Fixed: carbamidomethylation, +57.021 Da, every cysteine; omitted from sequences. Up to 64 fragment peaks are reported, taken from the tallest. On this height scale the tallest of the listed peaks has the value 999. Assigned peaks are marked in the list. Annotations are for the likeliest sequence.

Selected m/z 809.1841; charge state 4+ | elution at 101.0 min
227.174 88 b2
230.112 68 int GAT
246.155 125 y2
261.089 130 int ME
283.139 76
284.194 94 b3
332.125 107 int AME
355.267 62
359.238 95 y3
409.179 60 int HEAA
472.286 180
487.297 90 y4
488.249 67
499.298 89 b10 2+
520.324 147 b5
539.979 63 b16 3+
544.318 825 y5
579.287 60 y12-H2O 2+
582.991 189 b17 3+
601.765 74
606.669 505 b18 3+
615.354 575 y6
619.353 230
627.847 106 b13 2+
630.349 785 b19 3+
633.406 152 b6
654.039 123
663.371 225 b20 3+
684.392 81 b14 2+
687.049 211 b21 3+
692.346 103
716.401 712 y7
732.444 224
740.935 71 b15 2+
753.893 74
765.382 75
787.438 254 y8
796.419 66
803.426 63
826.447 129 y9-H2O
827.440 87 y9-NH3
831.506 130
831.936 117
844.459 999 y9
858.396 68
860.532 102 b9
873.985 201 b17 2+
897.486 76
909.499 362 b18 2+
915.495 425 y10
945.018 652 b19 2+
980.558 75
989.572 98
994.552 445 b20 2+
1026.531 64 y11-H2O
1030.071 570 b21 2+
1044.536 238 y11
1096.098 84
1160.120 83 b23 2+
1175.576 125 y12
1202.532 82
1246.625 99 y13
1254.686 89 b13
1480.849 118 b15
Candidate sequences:
  ILGVHIVGAHAADLIHEAAVAMEAGATAGQLAR | 99%
Mods: none | Formula: C141H233N43O42S | Theoretical neutral mass: 3232.7139 Da | Intensity explained: 83% | Bonds covered: 25 of 32 | Source protein: Dihydrolipoyl dehydrogenase (lpd, A0A0K2GBB3) | Protein's organism: Nitrospira moscoviensis | Stretches of unproven order: V4-H5, V7-A9, A11-D13, A32-R33

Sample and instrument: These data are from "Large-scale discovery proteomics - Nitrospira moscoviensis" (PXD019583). Sample from Nitrospira moscoviensis. Recorded for this sample: run type: fraction series; strain: M-1; genome: NZ_CP011801.1; material: cells; medium: NOB mineral salts medium with nitrite; setting: membrane bioreactor, steady state; extract: soluble protein fraction, high pH reversed-phase fractionated; fraction: high pH fraction 8. Peptides were produced with trypsin as the protease. Acquisition was done on Q Exactive.